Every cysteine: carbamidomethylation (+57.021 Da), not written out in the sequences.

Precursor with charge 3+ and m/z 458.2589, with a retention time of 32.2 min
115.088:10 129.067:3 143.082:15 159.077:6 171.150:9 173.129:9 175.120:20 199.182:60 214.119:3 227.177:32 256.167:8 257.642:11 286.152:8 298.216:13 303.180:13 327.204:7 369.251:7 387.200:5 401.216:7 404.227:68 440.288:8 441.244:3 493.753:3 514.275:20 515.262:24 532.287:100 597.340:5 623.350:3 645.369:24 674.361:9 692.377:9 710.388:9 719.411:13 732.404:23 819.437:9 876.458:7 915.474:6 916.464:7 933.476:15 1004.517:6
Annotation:
- int AA-CO, 115.09
- int AG, 129.07
- int AA, 143.08
- y1, 175.12
- a2, 199.18
- int AAA, 214.12
- b2, 227.18
- int LAA, 256.17
- y4-H2O++, 257.64
- y2-NH3, 286.15
- b3, 298.22
- y2, 303.18
- int LAAA, 327.20
- b4, 369.25
- y3-NH3, 387.20
- y7-H2O++, 401.22
- y3, 404.23
- b5, 440.29
- y10-H2O++, 493.75
- y4-H2O, 514.28
- y4-NH3, 515.26
- y4, 532.29
- b8-H2O, 623.35
- y5, 645.37
- b9-H2O, 710.39
- y6, 732.40
- y7, 819.44
- y8, 876.46
- y9-H2O, 915.47
- y9, 933.48
- y10, 1004.52
Leading candidate: LLAAAGGSSLQTQR
Estimated probability: 99%
Elemental formula: C57H101N19O20 | Matched intensity: 89% | From protein: Prickle-like protein 4 (PRICKLE4, Q2TBC4) | Protein positions: 247-260 | Neutral mass: 1371.755 Da | Residues the ladder does not order: none

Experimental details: Sample from Homo sapiens. The experiment used HCD for fragmentation.